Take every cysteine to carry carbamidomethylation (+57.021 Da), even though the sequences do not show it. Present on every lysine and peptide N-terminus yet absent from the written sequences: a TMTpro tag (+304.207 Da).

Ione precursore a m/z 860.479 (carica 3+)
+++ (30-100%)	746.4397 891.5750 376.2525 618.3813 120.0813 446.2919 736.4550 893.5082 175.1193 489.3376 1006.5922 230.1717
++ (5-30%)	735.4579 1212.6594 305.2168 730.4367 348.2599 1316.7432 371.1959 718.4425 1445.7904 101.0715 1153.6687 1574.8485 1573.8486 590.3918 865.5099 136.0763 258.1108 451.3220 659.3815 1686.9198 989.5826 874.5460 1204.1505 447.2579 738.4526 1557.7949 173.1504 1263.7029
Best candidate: ALEQFLQEYFDGNLKR
Confidence: confident, 99%
Modifications: only the fixed ones; Formula: C106[13C]14H185N25[15N]4O33; Explained intensity: 74%; Bonds covered: 10 of 15; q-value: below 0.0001; From protein: Protein disulfide-isomerase A3 (Pdia3, P27773); Position in protein: 348-363; Residues whose order the peaks leave open: Q7-E8, F10-D11, G12-K15
Identified fragments: 101.0715: Q immonium | 120.0813: F immonium | 136.0763: Y immonium | 175.1193: y1 | 258.1108: int(EQ) | 305.2168: tag ion | 348.2599: a1 | 371.1959: int(LEQ) | 376.2525: b1 | 446.2919: y5^2 | 489.3376: b2 | 590.3918: a3 | 618.3813: b3 | 718.4425: a4 | 746.4397: b4 | 865.5099: a5 | 874.5460: y5-NH3 | 891.5750: y5 | 893.5082: b5 | 989.5826: y6-NH3 | 1006.5922: b6 | 1153.6687: y7 | 1263.7029: b8 | 1316.7432: y8 | 1686.9198: y11

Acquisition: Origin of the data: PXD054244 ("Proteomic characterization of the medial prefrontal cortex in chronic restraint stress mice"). The analysed material came from Mus musculus. The sample: material: medial prefrontal cortex. Digestion: trypsin. MS instrument: Orbitrap Fusion Lumos.